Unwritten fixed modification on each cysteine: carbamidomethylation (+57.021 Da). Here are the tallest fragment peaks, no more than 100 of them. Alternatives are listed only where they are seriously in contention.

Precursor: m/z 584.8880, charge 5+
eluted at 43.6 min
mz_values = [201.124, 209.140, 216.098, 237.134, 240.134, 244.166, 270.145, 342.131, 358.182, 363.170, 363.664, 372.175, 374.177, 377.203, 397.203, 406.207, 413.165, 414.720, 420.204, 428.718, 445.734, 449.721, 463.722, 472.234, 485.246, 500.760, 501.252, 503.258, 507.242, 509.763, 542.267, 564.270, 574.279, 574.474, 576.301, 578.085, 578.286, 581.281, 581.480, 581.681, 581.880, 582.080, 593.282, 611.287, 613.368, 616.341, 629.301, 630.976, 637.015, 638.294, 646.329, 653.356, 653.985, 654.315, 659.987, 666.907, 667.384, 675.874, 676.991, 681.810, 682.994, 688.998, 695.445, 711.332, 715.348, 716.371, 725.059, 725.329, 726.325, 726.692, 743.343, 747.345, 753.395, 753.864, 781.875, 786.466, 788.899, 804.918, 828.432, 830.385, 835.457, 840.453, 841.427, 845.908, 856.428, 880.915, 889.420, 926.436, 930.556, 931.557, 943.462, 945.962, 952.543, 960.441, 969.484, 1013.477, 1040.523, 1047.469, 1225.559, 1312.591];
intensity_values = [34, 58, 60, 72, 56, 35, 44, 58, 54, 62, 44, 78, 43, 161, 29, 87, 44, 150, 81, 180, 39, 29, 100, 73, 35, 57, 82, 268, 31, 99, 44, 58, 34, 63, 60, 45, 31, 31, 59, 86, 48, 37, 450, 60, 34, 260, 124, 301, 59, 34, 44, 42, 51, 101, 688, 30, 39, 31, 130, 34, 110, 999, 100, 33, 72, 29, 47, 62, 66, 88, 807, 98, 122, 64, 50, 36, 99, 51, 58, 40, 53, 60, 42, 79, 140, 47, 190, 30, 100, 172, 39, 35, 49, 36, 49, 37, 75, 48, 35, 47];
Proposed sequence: GGSRPSSNLSSLSNASERDQHHLGSPSR (99%)
Elemental formula: C116H190N44O45; Mass error: +3.6 ppm; Taxon: Homo sapiens; Observed mass: 2919.404 Da
Assigned peaks:
201.124  int LS
358.182  b4
363.170  b8-18(2+)
363.664  b8-17(2+)
372.175  b8(2+)
377.203  y7(2+)
420.204  b9-17(2+)
428.718  b9(2+)
445.734  y8(2+)
463.722  b10-17(2+)
472.234  b10(2+)
485.246  y5-18
500.760  y9-18(2+)
501.252  y9-17(2+)
503.258  y5
509.763  y9(2+)
542.267  b6
564.270  y15(3+)
581.281  parent-18(5+)
581.480  parent-17(5+)
581.681  parent-17(5+) isotope
581.880  parent-17(5+) 2nd isotope
582.080  parent-17(5+) 3rd isotope
593.282  y16(3+)
611.287  b7-18
616.341  y6
629.301  b7
630.976  y17(3+)
659.987  y18(3+)
688.998  y19(3+)
715.348  a8
725.329  b8-18
726.692  y20(3+)
743.343  b8
753.395  y7
828.432  a9
845.908  y15(2+)
856.428  b9
880.915  y16-17(2+)
889.420  y16(2+)
926.436  b10-17
943.462  b10
945.962  y17(2+)

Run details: The specimen is from Homo sapiens. The protein sample was treated with trypsin for digestion. Acquired with HCD fragmentation.